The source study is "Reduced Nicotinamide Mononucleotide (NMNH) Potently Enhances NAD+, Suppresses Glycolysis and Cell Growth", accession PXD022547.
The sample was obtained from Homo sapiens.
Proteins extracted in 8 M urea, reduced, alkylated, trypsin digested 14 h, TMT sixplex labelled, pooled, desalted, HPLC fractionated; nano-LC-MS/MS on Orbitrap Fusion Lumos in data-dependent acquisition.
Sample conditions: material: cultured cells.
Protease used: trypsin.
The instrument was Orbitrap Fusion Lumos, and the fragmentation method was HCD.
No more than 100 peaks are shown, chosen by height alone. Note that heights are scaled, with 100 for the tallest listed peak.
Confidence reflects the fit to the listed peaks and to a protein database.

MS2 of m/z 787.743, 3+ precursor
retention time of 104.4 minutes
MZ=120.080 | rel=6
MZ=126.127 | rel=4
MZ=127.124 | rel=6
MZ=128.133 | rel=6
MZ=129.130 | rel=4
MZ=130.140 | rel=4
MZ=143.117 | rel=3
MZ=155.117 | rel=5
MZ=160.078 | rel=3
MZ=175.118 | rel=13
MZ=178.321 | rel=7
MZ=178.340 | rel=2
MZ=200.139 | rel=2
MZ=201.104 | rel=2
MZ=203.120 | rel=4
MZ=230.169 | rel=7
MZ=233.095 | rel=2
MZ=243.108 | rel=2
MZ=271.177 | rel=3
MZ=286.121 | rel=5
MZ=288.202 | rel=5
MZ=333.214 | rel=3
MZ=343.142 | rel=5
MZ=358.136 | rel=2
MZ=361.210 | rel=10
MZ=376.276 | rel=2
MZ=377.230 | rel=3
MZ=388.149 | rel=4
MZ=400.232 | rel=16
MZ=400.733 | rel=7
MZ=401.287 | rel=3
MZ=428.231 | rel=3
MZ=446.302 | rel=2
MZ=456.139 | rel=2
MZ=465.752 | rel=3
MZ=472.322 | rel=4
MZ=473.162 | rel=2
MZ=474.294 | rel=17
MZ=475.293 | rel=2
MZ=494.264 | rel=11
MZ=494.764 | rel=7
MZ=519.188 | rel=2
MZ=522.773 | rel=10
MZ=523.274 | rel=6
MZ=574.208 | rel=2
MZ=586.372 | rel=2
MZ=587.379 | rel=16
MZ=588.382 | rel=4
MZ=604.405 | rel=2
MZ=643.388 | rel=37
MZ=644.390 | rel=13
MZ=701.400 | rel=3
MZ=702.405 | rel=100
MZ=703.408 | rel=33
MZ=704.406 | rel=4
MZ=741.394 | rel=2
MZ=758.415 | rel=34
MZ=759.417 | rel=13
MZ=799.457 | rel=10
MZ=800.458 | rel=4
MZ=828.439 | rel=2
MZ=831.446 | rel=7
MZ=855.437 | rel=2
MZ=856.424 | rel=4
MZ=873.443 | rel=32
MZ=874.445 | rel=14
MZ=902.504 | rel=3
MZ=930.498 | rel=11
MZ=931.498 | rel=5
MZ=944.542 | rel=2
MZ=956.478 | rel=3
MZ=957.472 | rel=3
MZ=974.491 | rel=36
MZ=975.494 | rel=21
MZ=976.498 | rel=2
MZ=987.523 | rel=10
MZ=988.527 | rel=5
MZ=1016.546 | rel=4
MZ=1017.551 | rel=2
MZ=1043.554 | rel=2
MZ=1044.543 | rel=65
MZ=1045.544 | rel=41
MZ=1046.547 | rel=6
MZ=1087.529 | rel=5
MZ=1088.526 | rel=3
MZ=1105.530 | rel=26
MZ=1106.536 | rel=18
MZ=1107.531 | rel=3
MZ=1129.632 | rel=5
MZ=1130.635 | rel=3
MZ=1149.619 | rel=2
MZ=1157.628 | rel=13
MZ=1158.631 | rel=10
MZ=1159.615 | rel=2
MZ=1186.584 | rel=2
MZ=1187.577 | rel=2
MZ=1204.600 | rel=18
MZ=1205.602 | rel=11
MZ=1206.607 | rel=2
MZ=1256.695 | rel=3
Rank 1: [TMT6plex]-MLLDPMGGIVMTN[Deamidated]DGNAILR
Conf.: 0.99
Other contenders: none
Modified residues: a TMT 6/10/11-plex tag on the N-terminus and deamidation on N13
Calculated monoisotopic mass: 2360.2105 Da
Explained intensity: 85%
Bonds covered: 19 of 19
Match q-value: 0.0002
Source protein: T-complex protein 1 subunit gamma (CCT3, P49368)
Species: Homo sapiens
Neutral mass: 2360.207 Da
Order not shown by the fragments: none
Explained peaks: 126.127: reporter ion, 127.124: reporter ion, 128.133: reporter ion, 129.130: reporter ion, 130.140: reporter ion, 175.118: y1, 230.169: cleaved tag, 233.095: int(MT), 243.108: int(GNA), 271.177: y2-NH3, 286.121: int(PMG), 288.202: y2, 333.214: a1, 343.142: int(PMGG), 358.136: int(DGNA), 361.210: b1, 401.287: y3, 446.302: a2, 472.322: y4, 474.294: b2, 475.293: b2 13C, 586.372: y5, 587.379: b3, 588.382: b3 13C, 643.388: y6, 644.390: y6 13C, 702.405: b4, 703.408: b4 13C, 704.406: b4 13C2, 741.394: y7-NH3, 758.415: y7, 759.417: y7 13C, 799.457: b5, 800.458: b5 13C, 855.437: y8-H2O, 873.443: y8, 874.445: y8 13C, 902.504: a6, 930.498: b6, 931.498: b6 13C, 956.478: y9-H2O, 957.472: y9-NH3, 974.491: y9, 975.494: y9 13C, 976.498: y9 13C2, 987.523: b7, 988.527: b7 13C, 1016.546: a8, 1017.551: a8 13C, 1044.543: b8, 1045.544: b8 13C, 1046.547: b8 13C2, 1087.529: y10-H2O, 1088.526: y10-H2O 13C, 1105.530: y10, 1106.536: y10 13C, 1107.531: y10 13C2, 1129.632: a9, 1130.635: a9 13C, 1157.628: b9, 1158.631: b9 13C, 1186.584: y11-H2O, 1187.577: y11-H2O 13C, 1204.600: y11, 1205.602: y11 13C, 1206.607: y11 13C2, 1256.695: b10